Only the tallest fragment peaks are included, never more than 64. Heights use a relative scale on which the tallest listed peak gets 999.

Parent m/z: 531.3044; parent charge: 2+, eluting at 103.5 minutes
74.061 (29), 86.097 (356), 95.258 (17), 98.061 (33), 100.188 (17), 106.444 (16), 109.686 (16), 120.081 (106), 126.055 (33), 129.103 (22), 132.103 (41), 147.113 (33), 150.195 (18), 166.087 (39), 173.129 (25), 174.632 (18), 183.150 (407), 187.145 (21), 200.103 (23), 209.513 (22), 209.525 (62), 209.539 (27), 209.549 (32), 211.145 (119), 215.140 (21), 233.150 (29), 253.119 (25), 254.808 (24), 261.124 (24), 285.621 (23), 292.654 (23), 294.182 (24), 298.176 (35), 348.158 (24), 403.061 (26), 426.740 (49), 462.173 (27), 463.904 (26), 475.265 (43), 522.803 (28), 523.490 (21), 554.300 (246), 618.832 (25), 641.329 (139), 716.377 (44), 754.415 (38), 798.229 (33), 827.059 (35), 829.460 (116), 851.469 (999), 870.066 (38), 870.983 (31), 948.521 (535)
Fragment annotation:
y1 +K: 147.113
y2 +F: 294.182
y4 +PY: 554.300
y5 +S: 641.329
y6 +L: 754.415
y7 +P: 851.469
y8 +P: 948.521
b2 +LP: 211.145
y1-H2O: 129.103
a2: 183.150
int(PY): 261.124
int(PLS): 298.176
int(SPY): 348.158
immonium L/I: 86.097
immonium F: 120.081
Top candidate: LPPLSPYFK (confident, 99%)
Modifications: none; Precursor error: -1.4 ppm; Share of listed intensity explained: 73%; Backbone bonds with an ion: 7 of 8; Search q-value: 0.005; Source protein: NADH dehydrogenase [ubiquinone] 1 alpha subcomplex subunit 3 (NDUFA3, O95167); Location: 32-40; Neutral mass: 1060.594 Da

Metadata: The sample comes from Homo sapiens. Protease digestion: not performed. Note that the instrument was Q Exactive HF.